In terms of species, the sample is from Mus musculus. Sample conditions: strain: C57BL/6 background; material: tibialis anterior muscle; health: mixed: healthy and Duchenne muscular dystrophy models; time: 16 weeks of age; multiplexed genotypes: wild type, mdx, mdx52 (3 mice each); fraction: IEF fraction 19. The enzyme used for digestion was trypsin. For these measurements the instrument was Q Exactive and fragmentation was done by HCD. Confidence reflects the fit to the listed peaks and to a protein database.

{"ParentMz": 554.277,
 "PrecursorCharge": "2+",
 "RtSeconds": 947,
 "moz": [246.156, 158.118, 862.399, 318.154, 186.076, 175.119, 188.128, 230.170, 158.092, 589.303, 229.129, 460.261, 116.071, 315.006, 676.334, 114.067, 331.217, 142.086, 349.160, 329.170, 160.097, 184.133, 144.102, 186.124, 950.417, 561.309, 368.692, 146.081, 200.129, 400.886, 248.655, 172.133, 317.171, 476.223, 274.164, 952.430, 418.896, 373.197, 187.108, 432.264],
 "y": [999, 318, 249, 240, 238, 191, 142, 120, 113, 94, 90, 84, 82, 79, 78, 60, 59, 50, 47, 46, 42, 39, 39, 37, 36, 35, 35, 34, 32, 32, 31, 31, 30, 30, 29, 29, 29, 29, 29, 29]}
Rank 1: (tmt)-TEESADAR
Est. probability: 99%
Mods: a TMT 6/10/11-plex tag on the N-terminus
Chemical formula: C41[13C]4H75N12[15N]O19
Theoretical neutral mass: 1106.5407 Da
Explained intensity: 53%
Source protein: Laminin subunit beta-1 (Lamb1, P02469)
Protein positions: 1709-1716
Organism: Mus musculus
Assignments: {"y1-17": 158.092, "y1": 175.119, "y2-17": 229.129, "whole tag": 230.170, "y2": 246.156, "b1": 331.217, "a2": 432.264, "b2": 460.261, "a3": 561.309, "b3": 589.303, "b4": 676.334, "b6": 862.399}